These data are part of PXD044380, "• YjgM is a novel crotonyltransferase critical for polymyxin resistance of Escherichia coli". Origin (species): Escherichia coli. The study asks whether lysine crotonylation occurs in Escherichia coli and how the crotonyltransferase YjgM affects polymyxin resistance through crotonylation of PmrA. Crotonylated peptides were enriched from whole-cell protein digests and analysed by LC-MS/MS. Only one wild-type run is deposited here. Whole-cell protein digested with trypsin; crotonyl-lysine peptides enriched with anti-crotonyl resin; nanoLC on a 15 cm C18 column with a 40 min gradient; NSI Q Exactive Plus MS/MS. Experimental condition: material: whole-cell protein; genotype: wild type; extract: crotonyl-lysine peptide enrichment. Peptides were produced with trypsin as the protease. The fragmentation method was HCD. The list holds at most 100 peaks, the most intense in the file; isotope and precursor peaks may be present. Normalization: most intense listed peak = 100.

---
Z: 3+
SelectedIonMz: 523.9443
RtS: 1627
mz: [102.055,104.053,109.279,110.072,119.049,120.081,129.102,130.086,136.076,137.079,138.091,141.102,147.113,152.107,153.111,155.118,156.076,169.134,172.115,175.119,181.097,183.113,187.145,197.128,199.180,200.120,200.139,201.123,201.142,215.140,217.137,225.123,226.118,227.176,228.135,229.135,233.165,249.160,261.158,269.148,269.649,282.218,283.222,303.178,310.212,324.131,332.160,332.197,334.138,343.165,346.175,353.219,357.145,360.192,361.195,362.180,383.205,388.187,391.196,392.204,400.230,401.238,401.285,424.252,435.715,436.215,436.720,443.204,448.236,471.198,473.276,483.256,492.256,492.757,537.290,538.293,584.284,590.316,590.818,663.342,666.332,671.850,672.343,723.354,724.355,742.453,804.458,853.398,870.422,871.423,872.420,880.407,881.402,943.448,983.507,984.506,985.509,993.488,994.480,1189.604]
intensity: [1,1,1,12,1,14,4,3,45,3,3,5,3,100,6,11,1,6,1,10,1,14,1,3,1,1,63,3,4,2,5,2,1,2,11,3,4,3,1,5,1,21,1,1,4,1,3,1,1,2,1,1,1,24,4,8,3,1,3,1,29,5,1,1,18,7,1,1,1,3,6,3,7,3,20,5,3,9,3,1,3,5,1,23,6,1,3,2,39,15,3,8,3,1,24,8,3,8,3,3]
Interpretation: NLYK(+68.03)IFGEHPQR 99%
Formula: C73H108N20O19
Mass error: +0.7 ppm
Share of listed intensity explained: 68%
Protein match: Glycine betaine/proline betaine transport system ATP-binding protein ProV (proV, P14175)
Residues: 9-20
Protein's organism: Escherichia coli
Assigned peaks: [(175.119, "y1 +R"), (303.178, "y2 +Q"), (400.230, "y3 +P"), (537.290, "y4 +H"), (269.148, "y4^2"), (666.332, "y5 +E"), (723.354, "y6 +G"), (362.180, "y6^2"), (870.422, "y7 +F"), (435.715, "y7^2"), (983.507, "y8 +I"), (492.256, "y8^2"), (590.316, "y9^2 +K(+68.03)"), (671.850, "y10^2 +Y"), (448.236, "y10^3"), (228.135, "b2 +NL"), (391.196, "b3 +Y"), (383.205, "y3-17"), (853.398, "y7-17"), (483.256, "y8-18^2"), (663.342, "y10-17^2"), (200.139, "a2"), (226.118, "PQ internal"), (233.165, "IF-28 internal"), (261.158, "IF internal"), (282.218, "K(+68.03)I-28 internal"), (310.212, "K(+68.03)I internal"), (324.131, "GEH internal"), (332.197, "YK(+68.03)-28 internal"), (334.138, "FGE internal"), (360.192, "YK(+68.03) internal"), (471.198, "FGEH internal"), (473.276, "LYK(+68.03) internal"), (102.055, "E immonium"), (110.072, "H immonium"), (120.081, "F immonium"), (136.076, "Y immonium"), (137.079, "Y immonium+i"), (201.142, "a2+i"), (269.649, "y4^2+i"), (283.222, "K(+68.03)I-28 internal+i"), (361.195, "YK(+68.03) internal+i"), (436.215, "y7^2+i"), (436.720, "y7^2+2i"), (492.757, "y8^2+i"), (538.293, "y4+i"), (590.818, "y9^2+i"), (724.355, "y6+i"), (871.423, "y7+i"), (872.420, "y7+2i"), (984.506, "y8+i"), (985.509, "y8+2i")]